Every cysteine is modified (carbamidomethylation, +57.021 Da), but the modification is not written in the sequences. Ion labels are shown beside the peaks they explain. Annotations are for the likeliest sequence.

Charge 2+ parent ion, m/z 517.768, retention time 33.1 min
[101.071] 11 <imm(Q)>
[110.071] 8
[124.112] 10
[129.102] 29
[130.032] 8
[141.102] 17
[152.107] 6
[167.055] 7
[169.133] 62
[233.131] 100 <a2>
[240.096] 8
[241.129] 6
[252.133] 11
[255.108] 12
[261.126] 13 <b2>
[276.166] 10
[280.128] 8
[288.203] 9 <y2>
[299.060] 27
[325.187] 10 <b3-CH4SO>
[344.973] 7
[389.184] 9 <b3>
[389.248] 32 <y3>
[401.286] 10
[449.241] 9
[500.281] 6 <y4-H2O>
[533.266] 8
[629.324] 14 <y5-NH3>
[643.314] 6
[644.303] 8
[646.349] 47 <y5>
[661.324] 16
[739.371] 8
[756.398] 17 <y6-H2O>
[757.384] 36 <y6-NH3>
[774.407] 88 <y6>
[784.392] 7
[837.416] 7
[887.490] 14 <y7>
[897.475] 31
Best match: M(+15.99)IQQETRL
Confidence: very high
Chemical formula: C42H75N13O15S
Monoisotopic mass: 1033.5226 Da
Matched intensity: 54%
Cleavages seen: 5 of 7
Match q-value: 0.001
Protein match: Large ribosomal subunit protein uL14 (rplN, P12875)
Protein positions: 1-8
Neutral mass: 1033.521 Da
Residues the ladder does not order: Q4-E5, R7-L8

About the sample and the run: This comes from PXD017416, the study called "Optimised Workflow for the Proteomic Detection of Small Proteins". The specimen is from Bacillus subtilis subsp. subtilis str. 168. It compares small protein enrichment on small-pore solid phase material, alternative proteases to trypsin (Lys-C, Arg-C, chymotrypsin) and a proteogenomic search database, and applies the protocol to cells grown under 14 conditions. Experimental condition: strain: 168 trp+; material: cells (intracellular proteins); extract: Lys-C digest; method: Q Exactive, HCD. The protease here was trypsin. Acquired with HCD fragmentation.